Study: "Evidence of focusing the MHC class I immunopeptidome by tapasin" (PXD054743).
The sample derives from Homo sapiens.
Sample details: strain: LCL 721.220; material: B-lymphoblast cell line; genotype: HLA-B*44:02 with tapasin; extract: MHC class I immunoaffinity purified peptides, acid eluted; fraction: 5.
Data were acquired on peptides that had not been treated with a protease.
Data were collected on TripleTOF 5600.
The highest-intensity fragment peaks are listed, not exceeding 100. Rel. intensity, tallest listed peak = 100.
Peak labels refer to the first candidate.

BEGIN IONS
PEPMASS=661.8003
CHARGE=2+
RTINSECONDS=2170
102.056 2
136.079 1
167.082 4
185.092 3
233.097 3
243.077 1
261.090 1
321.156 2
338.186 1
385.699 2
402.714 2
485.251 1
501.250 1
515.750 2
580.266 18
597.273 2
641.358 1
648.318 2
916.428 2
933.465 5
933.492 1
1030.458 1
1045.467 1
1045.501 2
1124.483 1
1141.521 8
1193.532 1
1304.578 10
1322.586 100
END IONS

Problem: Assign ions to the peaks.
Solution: y2 +RY (338.186), y3 +Y (501.250), y4 +F (648.318), y5²⁺ +R (402.714), y6 +E (933.465), y8 +ME (1193.532), y8²⁺ (597.273), b2 +EM (261.090), b8 (1141.521), y2-NH3 (321.156), y6-NH3 (916.428), y7-NH3 (1045.467), b2-H2O (243.077), b8-NH3 (1124.483), a1 (102.056), a2 (233.097), prec (1322.586), imm(Y) (136.079)

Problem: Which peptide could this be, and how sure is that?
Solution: EMEERFYRY
Est. probability: 99%

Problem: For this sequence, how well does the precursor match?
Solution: Calculated m/z 661.7953 implies an error of +7.5 ppm.

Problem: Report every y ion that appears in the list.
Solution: y2, y3, y4, y5, y6 and y8.

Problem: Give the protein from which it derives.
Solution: Chromodomain-helicase-DNA-binding protein 4 (CHD4, Q14839), residues 607 to 615.

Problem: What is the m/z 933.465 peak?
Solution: The annotation at m/z 933.465 is y6, which stands for the last 6 residues (ERFYRY), charge 1+.